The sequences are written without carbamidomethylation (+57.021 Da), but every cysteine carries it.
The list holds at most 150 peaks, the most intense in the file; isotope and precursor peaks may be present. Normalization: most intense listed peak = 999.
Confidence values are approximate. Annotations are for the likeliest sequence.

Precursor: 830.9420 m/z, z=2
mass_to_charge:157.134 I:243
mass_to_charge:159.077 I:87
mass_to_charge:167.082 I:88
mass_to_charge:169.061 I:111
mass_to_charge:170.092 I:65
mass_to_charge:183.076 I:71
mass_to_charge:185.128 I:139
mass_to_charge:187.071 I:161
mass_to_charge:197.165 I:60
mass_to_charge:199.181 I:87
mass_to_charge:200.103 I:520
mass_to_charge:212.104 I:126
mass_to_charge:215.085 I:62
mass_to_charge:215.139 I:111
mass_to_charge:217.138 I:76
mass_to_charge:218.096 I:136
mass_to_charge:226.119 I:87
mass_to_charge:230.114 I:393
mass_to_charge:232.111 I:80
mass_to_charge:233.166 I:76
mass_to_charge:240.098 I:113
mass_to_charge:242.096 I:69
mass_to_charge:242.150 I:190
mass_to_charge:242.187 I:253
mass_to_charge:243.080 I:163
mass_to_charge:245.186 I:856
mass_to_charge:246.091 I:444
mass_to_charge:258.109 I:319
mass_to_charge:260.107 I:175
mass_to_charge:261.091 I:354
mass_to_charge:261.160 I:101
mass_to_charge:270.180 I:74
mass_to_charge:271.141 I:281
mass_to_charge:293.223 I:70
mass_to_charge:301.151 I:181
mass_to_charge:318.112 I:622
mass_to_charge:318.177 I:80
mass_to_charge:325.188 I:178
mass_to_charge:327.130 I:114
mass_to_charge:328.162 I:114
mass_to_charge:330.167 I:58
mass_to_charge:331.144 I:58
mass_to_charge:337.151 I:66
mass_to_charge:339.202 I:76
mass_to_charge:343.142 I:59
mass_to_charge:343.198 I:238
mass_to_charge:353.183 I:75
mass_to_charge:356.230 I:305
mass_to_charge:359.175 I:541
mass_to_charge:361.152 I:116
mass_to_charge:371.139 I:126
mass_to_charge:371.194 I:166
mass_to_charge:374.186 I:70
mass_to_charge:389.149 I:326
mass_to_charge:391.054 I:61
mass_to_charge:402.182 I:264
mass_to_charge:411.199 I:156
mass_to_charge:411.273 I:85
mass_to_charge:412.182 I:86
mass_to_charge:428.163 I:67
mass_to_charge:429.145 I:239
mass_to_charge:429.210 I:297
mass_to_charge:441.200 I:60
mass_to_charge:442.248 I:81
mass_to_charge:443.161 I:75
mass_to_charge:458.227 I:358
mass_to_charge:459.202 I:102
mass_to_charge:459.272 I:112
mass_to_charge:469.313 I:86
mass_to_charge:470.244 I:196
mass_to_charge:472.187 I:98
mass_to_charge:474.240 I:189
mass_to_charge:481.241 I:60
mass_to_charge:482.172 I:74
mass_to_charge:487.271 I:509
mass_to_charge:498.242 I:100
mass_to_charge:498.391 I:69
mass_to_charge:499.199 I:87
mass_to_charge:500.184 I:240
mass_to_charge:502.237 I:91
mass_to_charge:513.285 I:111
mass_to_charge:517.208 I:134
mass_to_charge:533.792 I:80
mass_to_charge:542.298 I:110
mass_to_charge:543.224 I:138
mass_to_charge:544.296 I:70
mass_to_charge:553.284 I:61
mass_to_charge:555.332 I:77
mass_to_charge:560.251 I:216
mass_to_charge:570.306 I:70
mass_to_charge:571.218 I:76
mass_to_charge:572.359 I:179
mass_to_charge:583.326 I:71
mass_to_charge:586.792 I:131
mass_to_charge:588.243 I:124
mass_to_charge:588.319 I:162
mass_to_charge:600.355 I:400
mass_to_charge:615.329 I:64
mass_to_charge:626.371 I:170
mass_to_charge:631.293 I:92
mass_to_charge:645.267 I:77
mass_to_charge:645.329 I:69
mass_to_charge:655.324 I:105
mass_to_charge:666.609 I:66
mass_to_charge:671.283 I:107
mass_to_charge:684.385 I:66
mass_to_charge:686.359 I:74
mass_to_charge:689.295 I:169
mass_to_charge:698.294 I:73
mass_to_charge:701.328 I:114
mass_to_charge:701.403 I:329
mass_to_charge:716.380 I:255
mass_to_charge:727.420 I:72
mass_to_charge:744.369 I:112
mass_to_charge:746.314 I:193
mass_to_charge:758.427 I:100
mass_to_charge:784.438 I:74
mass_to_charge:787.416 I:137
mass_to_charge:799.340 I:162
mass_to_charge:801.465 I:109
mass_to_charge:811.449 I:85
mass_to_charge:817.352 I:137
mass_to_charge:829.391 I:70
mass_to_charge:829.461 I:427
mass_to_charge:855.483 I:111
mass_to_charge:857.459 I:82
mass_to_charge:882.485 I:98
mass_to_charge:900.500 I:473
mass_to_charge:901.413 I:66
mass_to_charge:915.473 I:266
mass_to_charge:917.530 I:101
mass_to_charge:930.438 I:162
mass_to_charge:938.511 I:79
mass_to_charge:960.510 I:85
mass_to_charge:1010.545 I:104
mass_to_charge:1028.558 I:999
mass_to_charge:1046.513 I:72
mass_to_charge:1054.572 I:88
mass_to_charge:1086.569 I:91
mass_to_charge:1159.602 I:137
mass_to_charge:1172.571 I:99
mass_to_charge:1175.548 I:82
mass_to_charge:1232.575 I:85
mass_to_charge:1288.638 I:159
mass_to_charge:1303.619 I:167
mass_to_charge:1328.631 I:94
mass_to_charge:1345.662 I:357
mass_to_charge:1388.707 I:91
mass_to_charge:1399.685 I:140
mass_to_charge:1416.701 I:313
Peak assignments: 200.103 = internal-GAA | 212.104 = internal-TGA-18 | 230.114 = internal-TGA | 240.098 = internal-EGA-18 | 242.150 = internal-GAI | 242.187 = b2 | 245.186 = y2 | 258.109 = internal-EGA | 271.141 = internal-AAQ | 301.151 = internal-TGAA | 318.112 = internal-MEG | 328.162 = internal-GAAQ | 331.144 = internal-AQM | 339.202 = b3-17 | 343.198 = internal-ITGA | 356.230 = b3 | 359.175 = internal-NMI | 371.139 = internal-QME-18 | 371.194 = internal-EGAI | 374.186 = internal-KNM | 389.149 = internal-QME | 402.182 = internal-AAQM | 459.272 = a4 | 470.244 = b4-17 | 487.271 = b4 | 572.359 = a5 | 583.326 = b5-17 | 600.355 = b5 | 701.403 = b6 | 758.427 = b7 | 811.449 = b8-18 | 882.485 = b9-18 | 900.500 = b9 | 1010.545 = b10-18 | 1028.558 = b10 | 1159.602 = b11 | 1288.638 = b12 | 1328.631 = b13-17 | 1345.662 = b13 | 1388.707 = a14 | 1399.685 = b14-17 | 1416.701 = b14
Putative IDs:
1) IKNMITGAAQMEGAIL: 99%
PTMs: none
Formula: C71H125N19O22S2
Share of listed intensity explained: 46%
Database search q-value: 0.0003
Stretches of unproven order: I1-K2

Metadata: The material is from Caenorhabditis elegans. Experimental condition: strain: syp-4::ha(ie29); gfp::cosa-1(meIs8); genotype: HA-tagged SYP-4, GFP-tagged COSA-1; material: meiotic nuclei from germline; time: young adult (48 hours after L1); medium: peptone-enriched nematode growth medium with E. coli OP50; treatment: bait: anti-HA antibody (SYP-4::HA); extract: anti-HA immunoprecipitation, in-gel digestion. Protein digestion was performed with chymotrypsin.